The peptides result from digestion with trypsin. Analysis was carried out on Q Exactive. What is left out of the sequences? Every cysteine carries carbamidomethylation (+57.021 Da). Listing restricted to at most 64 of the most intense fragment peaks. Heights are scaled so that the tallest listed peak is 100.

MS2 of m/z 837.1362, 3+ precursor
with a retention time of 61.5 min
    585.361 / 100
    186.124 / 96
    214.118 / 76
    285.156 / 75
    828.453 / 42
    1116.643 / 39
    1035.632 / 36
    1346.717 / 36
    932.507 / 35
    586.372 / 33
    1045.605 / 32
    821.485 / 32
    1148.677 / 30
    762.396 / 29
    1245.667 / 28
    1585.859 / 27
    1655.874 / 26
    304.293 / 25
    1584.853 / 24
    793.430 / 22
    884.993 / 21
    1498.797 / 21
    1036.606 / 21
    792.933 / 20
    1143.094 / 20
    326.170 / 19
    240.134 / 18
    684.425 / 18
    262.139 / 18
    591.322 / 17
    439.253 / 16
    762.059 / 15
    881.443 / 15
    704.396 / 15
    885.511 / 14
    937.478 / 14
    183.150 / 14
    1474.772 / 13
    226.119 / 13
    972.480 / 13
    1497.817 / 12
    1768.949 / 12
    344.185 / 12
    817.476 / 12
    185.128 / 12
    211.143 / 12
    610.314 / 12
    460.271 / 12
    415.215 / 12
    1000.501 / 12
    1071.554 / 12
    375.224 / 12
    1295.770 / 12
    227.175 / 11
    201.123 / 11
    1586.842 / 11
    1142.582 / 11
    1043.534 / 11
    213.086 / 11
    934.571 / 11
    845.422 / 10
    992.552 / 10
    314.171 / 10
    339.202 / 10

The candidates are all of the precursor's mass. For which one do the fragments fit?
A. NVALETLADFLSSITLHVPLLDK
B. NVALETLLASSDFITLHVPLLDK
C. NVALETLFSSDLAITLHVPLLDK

B; NVALETLLASSDFITLHVPLLDK.

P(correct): 99%
Assigned peaks: 183.15: internal PL-CO, 185.13: internal AL, 186.12: a2, 211.14: internal PL, 214.12: b2, 227.18: internal LL, 262.14: y2, 285.16: b3, 314.17: internal ALE, 375.22: y3, 415.22: internal ALET, 439.25: internal PLLD, 585.36: y5, 610.31: b6-H2O, 684.43: y6, 792.93: y14++, 793.43: y14++ 13C, 821.49: y7, 828.45: y15++, 884.99: y16++, 934.57: y8, 1295.77: y11, 1474.77: b14, 1497.82: y13, 1584.85: y14, 1585.86: y14 13C, 1655.87: y15